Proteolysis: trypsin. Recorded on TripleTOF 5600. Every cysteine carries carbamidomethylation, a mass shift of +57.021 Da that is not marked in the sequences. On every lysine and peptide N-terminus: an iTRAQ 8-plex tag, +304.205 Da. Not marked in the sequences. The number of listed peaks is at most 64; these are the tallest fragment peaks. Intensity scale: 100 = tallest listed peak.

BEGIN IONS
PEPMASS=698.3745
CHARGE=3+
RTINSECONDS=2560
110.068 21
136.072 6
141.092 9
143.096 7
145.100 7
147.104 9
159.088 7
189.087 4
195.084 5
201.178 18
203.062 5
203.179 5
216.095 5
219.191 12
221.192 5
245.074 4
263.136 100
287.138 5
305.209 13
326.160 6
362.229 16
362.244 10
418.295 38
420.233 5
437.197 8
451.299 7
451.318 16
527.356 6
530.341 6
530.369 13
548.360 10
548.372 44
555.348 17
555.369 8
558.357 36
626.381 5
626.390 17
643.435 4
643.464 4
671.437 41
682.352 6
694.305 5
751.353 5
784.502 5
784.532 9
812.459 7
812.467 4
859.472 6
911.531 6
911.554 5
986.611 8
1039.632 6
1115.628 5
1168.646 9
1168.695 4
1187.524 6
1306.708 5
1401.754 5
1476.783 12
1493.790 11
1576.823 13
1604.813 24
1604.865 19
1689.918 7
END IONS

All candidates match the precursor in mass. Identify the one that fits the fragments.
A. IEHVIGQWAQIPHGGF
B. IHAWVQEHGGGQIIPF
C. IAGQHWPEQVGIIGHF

Select B (IHAWVQEHGGGQIIPF). The number of matched b and y ions is 1 for A, 10 for B and 2 for C.

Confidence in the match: very strong, 99%
Fragment annotation:
263.136 → y2+
418.295 → b1+
1604.813 → b12+
626.390 → b3+
555.348 → b2+
305.209 → cleaved tag
1576.823 → a12+
1476.783 → b11+
1168.646 → b7+
159.088 → Imm-W
859.472 → b13++
527.356 → a2+
911.531 → b5+
1401.754 → b10-H2O+
812.467 → b4+